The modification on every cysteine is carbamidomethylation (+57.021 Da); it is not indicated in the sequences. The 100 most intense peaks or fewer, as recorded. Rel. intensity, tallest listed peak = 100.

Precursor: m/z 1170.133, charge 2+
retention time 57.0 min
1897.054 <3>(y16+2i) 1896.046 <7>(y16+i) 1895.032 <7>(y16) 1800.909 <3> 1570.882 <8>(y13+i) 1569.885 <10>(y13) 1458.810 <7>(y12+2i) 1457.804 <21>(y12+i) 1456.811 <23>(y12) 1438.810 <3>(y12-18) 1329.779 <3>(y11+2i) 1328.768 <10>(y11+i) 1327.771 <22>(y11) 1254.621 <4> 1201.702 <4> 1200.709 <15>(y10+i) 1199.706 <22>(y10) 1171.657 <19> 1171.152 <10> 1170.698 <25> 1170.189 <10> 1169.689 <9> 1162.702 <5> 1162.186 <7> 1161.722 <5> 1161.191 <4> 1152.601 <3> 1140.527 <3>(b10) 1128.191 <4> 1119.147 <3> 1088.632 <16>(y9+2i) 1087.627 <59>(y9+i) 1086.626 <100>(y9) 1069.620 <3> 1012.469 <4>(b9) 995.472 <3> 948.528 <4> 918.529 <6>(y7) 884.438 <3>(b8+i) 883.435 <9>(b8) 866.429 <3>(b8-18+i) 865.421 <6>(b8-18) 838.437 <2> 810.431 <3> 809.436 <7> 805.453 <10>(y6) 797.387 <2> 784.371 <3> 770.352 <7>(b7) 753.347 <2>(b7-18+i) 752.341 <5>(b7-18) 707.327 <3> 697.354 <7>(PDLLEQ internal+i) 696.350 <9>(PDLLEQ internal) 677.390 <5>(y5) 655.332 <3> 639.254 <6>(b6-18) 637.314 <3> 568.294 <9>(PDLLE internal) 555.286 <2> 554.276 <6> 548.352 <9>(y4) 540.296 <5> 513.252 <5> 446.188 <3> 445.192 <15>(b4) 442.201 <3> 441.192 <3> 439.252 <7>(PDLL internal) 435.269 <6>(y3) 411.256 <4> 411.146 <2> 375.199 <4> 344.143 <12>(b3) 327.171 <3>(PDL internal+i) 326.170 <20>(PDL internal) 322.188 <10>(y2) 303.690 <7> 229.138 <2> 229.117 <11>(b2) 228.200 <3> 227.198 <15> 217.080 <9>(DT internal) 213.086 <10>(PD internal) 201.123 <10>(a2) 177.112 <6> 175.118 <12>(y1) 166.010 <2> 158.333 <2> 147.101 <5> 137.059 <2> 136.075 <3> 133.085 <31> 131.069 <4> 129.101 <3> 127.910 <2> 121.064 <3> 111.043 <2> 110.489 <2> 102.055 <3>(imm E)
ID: DLDTPDLLEQLPALQELLFR (confidence 99%)
PTMs: none
Calculated monoisotopic mass: 2338.2420 Da
Explained intensity: 67%
Backbone bonds with an ion: 15 of 19
Measured neutral mass: 2338.251 Da

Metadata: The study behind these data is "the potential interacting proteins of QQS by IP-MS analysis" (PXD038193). The sample is from Arabidopsis thaliana. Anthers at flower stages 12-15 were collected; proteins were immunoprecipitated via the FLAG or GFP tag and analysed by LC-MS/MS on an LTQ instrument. Recorded for this sample: material: anthers; time: flower stage 12-15; genotype: QQS overexpression (35S:QQS-Flag); extract: anti-FLAG immunoprecipitation. The digestion used trypsin. Spectra were recorded on LTQ using HCD fragmentation.